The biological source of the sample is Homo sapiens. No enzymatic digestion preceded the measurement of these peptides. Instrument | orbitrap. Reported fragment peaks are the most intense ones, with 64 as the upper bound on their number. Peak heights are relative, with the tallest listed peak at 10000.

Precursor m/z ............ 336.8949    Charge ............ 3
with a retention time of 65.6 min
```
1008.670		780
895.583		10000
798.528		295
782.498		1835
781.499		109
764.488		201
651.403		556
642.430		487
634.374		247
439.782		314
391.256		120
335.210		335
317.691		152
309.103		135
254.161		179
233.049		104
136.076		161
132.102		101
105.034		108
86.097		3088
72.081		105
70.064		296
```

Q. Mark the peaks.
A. 132.10 -> y1 +L; 642.43 -> y6; 798.53 -> y7 +R; 895.58 -> y8 +P; 764.49 -> b7; 781.50 -> y7-17; 391.26 -> y7-17^2; 439.78 -> y8-17^2; 1008.67 -> p; 254.16 -> int PR; 651.40 -> int PRAAVR; 70.06 -> imm(P); 72.08 -> imm(V); 86.10 -> imm(L/I)

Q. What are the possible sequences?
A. LPRAAVRIL (very high)

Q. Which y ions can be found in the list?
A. y1, y6, y7 and y8.

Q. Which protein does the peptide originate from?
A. Solute carrier organic anion transporter family member 5A1 (SLCO5A1, Q9H2Y9), residues 421 to 429.